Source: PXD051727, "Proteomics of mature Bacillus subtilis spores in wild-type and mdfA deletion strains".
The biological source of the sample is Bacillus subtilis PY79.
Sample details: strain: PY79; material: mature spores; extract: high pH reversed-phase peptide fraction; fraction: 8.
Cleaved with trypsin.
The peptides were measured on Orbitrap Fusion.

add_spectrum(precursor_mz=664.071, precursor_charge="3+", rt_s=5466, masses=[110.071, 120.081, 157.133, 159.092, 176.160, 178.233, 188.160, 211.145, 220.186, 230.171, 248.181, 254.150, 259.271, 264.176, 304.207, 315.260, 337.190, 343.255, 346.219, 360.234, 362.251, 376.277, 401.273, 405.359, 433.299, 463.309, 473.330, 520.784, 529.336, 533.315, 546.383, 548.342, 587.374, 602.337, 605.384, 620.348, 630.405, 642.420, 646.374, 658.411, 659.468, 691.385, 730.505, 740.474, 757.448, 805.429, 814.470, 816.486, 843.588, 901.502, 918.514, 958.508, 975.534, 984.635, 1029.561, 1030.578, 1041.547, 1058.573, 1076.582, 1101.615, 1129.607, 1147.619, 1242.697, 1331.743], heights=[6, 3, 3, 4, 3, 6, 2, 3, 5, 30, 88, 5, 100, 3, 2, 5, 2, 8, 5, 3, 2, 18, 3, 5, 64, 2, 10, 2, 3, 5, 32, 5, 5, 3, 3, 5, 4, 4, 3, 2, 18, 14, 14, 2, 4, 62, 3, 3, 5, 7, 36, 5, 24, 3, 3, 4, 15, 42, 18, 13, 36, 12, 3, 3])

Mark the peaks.
ion	m/z
y1 +K(tmt)	376.277
y2 +G	433.299
y3 +L	546.383
y4 +I	659.468
y5 +A	730.505
y6 +L	843.588
b3 +(tmt)-TTT	533.315
b4 +S	620.348
b5 +A	691.385
b6 +N	805.429
b7 +L	918.514
b8 +G	975.534
b9 +T	1076.582
b10 +A	1147.619
b12 +LA	1331.743
b4-H2O	602.337
b8-NH3	958.508
b9-H2O	1058.573
b10-H2O	1129.607
b11-H2O	1242.697
cleaved tag	230.171

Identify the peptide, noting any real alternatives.
(tmt)-TTTSANLGTALAILGK(tmt)
Match confidence: high, 99%

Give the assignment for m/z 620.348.
m/z: 620.348 | Ion: b4 | Description: the first 4 residues (TTTS), charge 1+

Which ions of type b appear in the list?
b3, b4, b5, b6, b7, b8, b9, b10 and b12.

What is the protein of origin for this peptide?
Septum site-determining protein MinD (minD, Q01464), residues 17 to 32.